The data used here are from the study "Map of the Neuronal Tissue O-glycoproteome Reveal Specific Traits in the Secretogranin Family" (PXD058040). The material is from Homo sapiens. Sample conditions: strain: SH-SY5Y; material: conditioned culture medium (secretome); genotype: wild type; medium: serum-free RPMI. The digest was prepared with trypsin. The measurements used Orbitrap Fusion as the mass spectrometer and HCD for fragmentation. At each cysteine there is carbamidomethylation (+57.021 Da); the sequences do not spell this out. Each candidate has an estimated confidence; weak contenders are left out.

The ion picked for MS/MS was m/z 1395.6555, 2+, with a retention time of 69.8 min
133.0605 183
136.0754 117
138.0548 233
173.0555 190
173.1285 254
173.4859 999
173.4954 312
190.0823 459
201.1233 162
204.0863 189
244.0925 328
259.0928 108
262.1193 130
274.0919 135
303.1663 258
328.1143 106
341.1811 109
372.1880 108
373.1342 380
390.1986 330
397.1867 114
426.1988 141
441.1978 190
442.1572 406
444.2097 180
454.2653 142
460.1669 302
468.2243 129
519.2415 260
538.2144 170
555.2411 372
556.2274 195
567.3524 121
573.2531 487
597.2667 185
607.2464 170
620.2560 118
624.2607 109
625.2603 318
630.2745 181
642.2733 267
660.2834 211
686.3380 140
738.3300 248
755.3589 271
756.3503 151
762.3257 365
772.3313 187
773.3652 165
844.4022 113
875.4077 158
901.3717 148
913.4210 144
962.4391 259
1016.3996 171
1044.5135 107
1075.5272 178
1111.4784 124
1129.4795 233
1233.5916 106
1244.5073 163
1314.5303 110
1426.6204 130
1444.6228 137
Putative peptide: GFGYAEFEDLDSLLSALSLNEESLGN
Conf.: 99%
Next best: nothing close
Error: +1.6 ppm
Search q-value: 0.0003
Measured neutral mass: 2789.296 Da
Residues whose order the peaks leave open: G1-G3, Y4-E6, S12-L13, S15-A16, N20-E21
Identified fragments: 133.0605 -> y1 | 190.0823 -> y2 | 303.1663 -> y3 | 390.1986 -> y4 | 519.2415 -> y5 | 762.3257 -> y7 | 875.4077 -> y8 | 962.4391 -> y9 | 1075.5272 -> y10 | 1233.5916 -> y12 | 262.1193 -> b3 | 625.2603 -> b6 | 772.3313 -> b7 | 901.3717 -> b8 | 1016.3996 -> b9 | 1129.4795 -> b10 | 1244.5073 -> b11 | 1444.6228 -> b13 | 173.0555 -> y2-NH3 | 372.1880 -> y4-H2O | 630.2745 -> y6-H2O | 607.2464 -> b6-H2O | 1111.4784 -> b10-H2O | 1426.6204 -> b13-H2O | 597.2667 -> a6 | 373.1342 -> internal-NEE | 444.2097 -> internal-SLNE | 460.1669 -> internal-NEES | 136.0754 -> immonium Y